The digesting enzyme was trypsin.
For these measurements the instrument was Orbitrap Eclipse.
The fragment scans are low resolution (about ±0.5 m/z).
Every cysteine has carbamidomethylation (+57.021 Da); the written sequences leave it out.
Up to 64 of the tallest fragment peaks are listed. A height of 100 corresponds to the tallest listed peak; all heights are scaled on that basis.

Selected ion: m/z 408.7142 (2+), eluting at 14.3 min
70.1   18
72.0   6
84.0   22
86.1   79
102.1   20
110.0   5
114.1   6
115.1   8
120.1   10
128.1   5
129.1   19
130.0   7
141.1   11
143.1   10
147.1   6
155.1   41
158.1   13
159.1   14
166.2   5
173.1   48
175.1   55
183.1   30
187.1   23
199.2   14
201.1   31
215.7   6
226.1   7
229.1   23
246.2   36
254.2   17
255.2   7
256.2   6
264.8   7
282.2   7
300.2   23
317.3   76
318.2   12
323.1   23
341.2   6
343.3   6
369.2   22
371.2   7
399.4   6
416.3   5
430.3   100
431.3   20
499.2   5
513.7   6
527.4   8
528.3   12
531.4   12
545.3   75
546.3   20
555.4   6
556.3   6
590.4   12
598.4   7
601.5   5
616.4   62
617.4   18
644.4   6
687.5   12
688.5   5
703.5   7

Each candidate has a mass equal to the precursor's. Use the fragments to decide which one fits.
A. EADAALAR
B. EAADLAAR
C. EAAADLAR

Selected: B, EAADLAAR. Ion matches (b and y): 7 for A, 9 for B and 7 for C.

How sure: secure
Annotation:
86.1  L/I immonium
102.1  a(1)
158.1  y(1)-NH3
173.1  a(2)
175.1  y(1)
183.1  b(2)-H2O
201.1  b(2)
215.7  y(4) 2+
229.1  y(2)-NH3
246.2  y(2)
254.2  b(3)-H2O
300.2  y(3)-NH3
317.3  y(3)
369.2  b(4)-H2O
430.3  y(4)
431.3  y(4) isotope
527.4  y(5)-H2O
528.3  y(5)-NH3
545.3  y(5)
546.3  y(5) isotope
598.4  y(6)-H2O
616.4  y(6)
617.4  y(6) isotope
687.5  y(7)
688.5  y(7) isotope